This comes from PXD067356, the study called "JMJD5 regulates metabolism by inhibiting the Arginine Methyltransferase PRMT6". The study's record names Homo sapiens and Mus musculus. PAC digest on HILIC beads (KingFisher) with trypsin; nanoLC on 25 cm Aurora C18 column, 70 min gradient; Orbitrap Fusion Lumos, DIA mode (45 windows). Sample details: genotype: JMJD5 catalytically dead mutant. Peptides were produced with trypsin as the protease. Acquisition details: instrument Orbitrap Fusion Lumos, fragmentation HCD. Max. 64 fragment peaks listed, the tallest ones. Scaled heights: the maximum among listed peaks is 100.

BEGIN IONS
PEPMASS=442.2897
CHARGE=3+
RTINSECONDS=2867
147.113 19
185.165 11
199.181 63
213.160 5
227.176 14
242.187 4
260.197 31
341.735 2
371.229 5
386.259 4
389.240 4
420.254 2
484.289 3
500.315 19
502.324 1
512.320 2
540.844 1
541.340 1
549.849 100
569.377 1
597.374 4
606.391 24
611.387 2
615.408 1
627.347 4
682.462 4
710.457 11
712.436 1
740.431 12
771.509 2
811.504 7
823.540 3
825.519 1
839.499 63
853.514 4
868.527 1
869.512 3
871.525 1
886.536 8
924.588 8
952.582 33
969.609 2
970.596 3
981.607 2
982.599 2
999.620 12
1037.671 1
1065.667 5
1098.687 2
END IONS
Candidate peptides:
1. LIVLDRLIELK, 99%
PTMs: none | Elemental formula: C62H113N15O16 | Calculated monoisotopic mass: 1323.8490 Da | Precursor mass error: -1.3 ppm | Explained intensity: 71% | Backbone bonds with an ion: 10 of 10 | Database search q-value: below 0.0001 | Source protein: Coatomer subunit beta (COPB1, P53618) | Location: 299-309 | Organism: Homo sapiens | Precursor neutral mass: 1323.847 Da | Order not shown by the fragments: none
Ions assigned: 549.849 is y9++; 199.181 is a2; 260.197 is y2; 606.391 is y10++; 147.113 is y1; 500.315 is y8++; 227.176 is b2; 999.620 is y8; 710.457 is b6; 185.165 is internal IV-CO; 886.536 is y7; 371.229 is y3-H2O; 1065.667 is b9; 213.160 is internal IV; 682.462 is a6; 386.259 is y6++; 389.240 is y3; 242.187 is y2-H2O; 823.540 is b7; 484.289 is internal VLDR; 869.512 is y7-NH3; 771.509 is y6; 982.599 is y8-NH3; 512.320 is internal RLIE; 1098.687 is y9; 981.607 is y8-H2O; 502.324 is y4; 541.340 is y9-NH3++; 540.844 is y9-H2O++; 868.527 is y7-H2O; 615.408 is y5; 1037.671 is a9